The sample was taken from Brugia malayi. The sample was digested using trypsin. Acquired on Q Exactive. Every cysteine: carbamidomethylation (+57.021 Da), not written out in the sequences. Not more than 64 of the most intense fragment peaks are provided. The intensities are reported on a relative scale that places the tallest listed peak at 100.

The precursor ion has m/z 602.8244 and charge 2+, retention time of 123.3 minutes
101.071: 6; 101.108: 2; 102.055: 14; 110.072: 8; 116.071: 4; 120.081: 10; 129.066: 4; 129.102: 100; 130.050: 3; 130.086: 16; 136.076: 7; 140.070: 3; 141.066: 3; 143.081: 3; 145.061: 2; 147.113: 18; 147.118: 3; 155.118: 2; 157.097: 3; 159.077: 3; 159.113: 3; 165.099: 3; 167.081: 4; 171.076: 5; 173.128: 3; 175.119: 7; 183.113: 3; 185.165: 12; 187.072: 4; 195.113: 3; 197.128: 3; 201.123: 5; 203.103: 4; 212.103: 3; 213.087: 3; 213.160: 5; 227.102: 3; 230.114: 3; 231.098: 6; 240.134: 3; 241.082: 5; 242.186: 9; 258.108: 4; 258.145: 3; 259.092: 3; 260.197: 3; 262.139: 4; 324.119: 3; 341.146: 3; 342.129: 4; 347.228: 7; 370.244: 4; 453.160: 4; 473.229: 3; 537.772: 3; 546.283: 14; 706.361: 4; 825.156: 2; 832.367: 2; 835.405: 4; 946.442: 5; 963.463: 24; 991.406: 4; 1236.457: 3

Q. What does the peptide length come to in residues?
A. Length: 10 residues.

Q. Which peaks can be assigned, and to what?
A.
mz,ion
147.113,y1 +K
260.197,y2 +I
347.228,y3 +S
706.361,y6 +TEE
835.405,y7 +E
963.463,y8 +Q
546.283,y9(2+) +K
242.186,b2 +IK
370.244,b3 +Q
473.229,b8(2+)
129.102,y1-H2O
130.086,y1-NH3
946.442,y8-NH3
537.772,y9-NH3(2+)
101.071,imm Q
101.108,imm K
102.055,imm E

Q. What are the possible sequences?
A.
* IKQETEESIK, probability 99%

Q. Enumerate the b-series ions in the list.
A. b2, b3 and b8.